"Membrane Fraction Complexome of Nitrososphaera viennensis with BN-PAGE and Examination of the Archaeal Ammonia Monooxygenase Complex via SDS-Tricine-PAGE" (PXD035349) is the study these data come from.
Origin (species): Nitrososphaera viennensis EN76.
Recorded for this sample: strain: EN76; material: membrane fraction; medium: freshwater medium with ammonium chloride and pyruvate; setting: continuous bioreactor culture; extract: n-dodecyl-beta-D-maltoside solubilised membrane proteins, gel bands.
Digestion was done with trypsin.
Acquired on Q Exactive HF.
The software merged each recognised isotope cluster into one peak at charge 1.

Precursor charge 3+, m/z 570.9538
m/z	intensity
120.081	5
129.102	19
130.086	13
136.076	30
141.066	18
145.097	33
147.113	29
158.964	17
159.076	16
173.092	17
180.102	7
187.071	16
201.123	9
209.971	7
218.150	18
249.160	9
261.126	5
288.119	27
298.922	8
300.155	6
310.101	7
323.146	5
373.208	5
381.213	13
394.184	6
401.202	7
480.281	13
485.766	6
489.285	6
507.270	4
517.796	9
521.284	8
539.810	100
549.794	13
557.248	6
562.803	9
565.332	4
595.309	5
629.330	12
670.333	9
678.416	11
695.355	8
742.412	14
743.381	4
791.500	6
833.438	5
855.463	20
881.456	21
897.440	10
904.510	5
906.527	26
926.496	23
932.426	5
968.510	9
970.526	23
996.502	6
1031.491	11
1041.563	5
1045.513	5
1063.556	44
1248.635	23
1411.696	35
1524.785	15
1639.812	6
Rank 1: ADLYGQHAIFDVYAK
Probability correct: 99%
Modifications: none
Intensity explained: 41%
From protein: 50S ribosomal protein L3 (rpl3p, A0A060HGI5)
Residues: 93-107
Taxon: Nitrososphaera viennensis
Observed mass: 1709.840 Da
Stretches of unproven order: G5-Q6, I9-F10
Peak identities: [(147.113, "y(1)"), (218.150, "y(2)"), (381.213, "y(3)"), (480.281, "y(4)"), (595.309, "y(5)"), (855.463, "y(7)"), (926.496, "y(8)"), (1063.556, "y(9)"), (1248.635, "y(11)"), (1411.696, "y(12)"), (1524.785, "y(13)"), (1639.812, "y(14)"), (187.071, "b(2)"), (300.155, "b(3)"), (129.102, "y(1)-H2O"), (130.086, "y(1)-NH3"), (201.123, "y(2)-NH3"), (159.076, "a(2)"), (323.146, "GQH internal"), (394.184, "GQHA internal"), (120.081, "imm(F)"), (136.076, "imm(Y)")]